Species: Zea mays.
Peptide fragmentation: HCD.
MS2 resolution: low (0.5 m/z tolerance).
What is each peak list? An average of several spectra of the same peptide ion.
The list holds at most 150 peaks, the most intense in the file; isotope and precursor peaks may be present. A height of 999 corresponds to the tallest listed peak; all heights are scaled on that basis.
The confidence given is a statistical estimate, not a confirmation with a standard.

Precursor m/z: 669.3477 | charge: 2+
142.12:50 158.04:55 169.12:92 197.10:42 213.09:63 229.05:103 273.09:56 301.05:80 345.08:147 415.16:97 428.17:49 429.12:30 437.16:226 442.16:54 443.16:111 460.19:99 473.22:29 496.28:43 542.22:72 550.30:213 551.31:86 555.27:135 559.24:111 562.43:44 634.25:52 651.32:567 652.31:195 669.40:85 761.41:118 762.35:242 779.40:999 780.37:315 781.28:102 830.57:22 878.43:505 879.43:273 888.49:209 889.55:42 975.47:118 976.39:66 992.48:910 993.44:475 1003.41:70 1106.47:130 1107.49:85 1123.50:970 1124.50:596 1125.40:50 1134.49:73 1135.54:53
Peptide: TLMNVQTLFDR, probability 0.99
Modified residues: none | Formula: C58H96N16O18S | Calculated monoisotopic mass: 1336.6809 Da | Matched intensity: 83%
Ions assigned: 158.04 y_1-NH3, 197.10 b_2-H2O, 273.09 y_2-NH3, 437.16 y_3, 442.16 b_4-H2O, 443.16 b_4-NH3, 460.19 b_4, 542.22 b_5-NH3, 550.30 y_4, 551.31 y_4 13C, 559.24 b_5, 562.43 y_9++, 634.25 y_5-NH3, 651.32 y_5, 652.31 y_5 13C, 761.41 y_6-H2O, 762.35 y_6-NH3, 779.40 y_6, 780.37 y_6 13C, 878.43 y_7, 879.43 y_7 13C, 975.47 y_8-NH3, 976.39 y_8-NH3 13C, 992.48 y_8, 993.44 y_8 13C, 1106.47 y_9-NH3, 1107.49 y_9-NH3 13C, 1123.50 y_9, 1124.50 y_9 13C